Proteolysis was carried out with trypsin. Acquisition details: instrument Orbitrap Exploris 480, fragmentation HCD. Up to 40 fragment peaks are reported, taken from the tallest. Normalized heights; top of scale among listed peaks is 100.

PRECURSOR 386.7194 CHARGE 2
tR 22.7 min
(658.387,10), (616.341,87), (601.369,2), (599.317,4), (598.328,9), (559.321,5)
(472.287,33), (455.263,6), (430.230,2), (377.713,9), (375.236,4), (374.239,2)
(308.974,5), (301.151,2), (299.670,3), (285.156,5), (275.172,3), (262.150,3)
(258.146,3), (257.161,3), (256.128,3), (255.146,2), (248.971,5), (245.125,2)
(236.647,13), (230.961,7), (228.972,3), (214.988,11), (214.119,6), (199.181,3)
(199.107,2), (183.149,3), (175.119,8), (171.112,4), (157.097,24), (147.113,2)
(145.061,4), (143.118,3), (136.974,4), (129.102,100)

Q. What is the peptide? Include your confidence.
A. GVGSPLSR (confidence 99%)

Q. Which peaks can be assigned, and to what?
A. 175.119 = y1 | 262.150 = y2 | 375.236 = y3 | 472.287 = y4 | 236.647 = y4²⁺ | 559.321 = y5 | 616.341 = y6 | 157.097 = b2 | 214.119 = b3 | 301.151 = b4 | 245.125 = y2-NH3 | 455.263 = y4-NH3 | 599.317 = y6-NH3 | 299.670 = y6-H2O²⁺ | 129.102 = a2 | 377.713 = precursor-H2O²⁺ | 145.061 = internal GS

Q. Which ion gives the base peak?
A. The ion at m/z 129.102 is a2, corresponding to the first 2 residues (GV), charge 1+, minus CO.

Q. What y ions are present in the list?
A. y1, y2, y3, y4, y5 and y6.

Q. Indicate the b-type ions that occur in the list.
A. b2, b3 and b4.